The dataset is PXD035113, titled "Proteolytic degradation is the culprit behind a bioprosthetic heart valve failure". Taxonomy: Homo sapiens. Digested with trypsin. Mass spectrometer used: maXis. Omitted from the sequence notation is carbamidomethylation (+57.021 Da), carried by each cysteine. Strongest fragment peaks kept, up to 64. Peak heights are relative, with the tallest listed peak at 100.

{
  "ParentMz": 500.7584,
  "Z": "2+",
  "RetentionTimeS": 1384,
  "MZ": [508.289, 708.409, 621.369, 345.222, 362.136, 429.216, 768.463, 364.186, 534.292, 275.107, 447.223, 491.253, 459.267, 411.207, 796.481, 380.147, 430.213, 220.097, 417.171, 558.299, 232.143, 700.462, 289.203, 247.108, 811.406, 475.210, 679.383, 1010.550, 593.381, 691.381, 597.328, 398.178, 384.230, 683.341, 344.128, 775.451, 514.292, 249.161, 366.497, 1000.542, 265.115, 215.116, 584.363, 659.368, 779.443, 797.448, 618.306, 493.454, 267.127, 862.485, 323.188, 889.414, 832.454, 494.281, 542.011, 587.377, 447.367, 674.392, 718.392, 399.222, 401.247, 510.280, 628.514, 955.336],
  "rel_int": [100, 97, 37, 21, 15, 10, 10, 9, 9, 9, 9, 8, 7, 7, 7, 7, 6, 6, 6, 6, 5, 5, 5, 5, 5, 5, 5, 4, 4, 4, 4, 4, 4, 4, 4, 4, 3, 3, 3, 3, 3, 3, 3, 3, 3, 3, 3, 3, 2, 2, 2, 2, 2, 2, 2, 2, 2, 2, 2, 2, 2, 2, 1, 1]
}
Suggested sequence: EYSLYIGR
Conf.: 99%
Not ruled out: none found
PTMs: none
Formula: C46H69N11O14
Calculated mass: 999.5025 Da
Precursor error: -0.3 ppm
Share of listed intensity explained: 62%
Protein: Serum amyloid P-component (APCS, P02743)
Protein's organism: Homo sapiens
Measured neutral mass: 999.502 Da
Termini: one end was not made by the enzyme
Residues the ladder does not order: E1-Y2, G7-R8
Ion assignments: 232.143: y2 +GR; 345.222: y3 +I; 508.289: y4 +Y; 621.369: y5 +L; 708.409: y6 +S; 380.147: b3 +EYS; 215.116: y2-17; 491.253: y4-17; 691.381: y6-17; 275.107: b2-18; 362.136: b3-18; 475.210: b4-18; 265.115: a2; 364.186: internal YSL